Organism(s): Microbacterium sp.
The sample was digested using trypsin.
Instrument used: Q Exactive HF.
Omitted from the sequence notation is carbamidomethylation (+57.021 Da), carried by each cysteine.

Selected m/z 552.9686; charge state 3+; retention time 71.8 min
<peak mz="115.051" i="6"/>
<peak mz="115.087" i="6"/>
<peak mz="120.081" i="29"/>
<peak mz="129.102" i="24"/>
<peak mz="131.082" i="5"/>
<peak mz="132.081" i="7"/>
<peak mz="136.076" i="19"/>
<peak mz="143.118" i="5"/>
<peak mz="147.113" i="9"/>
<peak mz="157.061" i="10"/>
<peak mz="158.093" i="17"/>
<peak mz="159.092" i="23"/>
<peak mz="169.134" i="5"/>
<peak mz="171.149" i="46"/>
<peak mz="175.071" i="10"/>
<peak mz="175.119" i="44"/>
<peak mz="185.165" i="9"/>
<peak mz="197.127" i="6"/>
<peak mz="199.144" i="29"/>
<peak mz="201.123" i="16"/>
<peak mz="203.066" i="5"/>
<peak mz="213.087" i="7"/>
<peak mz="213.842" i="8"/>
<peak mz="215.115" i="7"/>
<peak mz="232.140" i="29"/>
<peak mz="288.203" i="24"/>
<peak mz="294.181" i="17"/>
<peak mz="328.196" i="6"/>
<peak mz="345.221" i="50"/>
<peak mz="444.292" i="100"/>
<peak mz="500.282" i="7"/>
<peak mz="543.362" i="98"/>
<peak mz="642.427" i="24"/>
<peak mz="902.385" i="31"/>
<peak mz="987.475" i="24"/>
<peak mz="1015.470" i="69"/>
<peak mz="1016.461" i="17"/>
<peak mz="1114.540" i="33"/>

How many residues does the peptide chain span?
It contains 15 residues.

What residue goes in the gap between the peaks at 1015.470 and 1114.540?
Difference 99.070, in line with valine (V) (residue mass 99.068).

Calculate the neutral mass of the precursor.
Neutral mass = 3 × (m/z − 1.00728) = 1655.884 Da.

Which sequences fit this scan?
SDDLREEGLVVVLGR
Probability: 99%

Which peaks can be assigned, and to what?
[(175.119, "y1"), (232.140, "y2"), (345.221, "y3"), (444.292, "y4"), (543.362, "y5"), (642.427, "y6"), (203.066, "b2"), (902.385, "b8"), (1015.470, "b9"), (1114.540, "b10"), (158.093, "y1-17"), (215.115, "y2-17"), (328.196, "y3-17"), (175.071, "a2"), (987.475, "a9"), (171.149, "internal VV-28"), (199.144, "internal VV")]

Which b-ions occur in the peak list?
b2, b8, b9 and b10.

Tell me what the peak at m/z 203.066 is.
Ion: b2. m/z: 203.066. Corresponds to the first 2 residues (SD), charge 1+.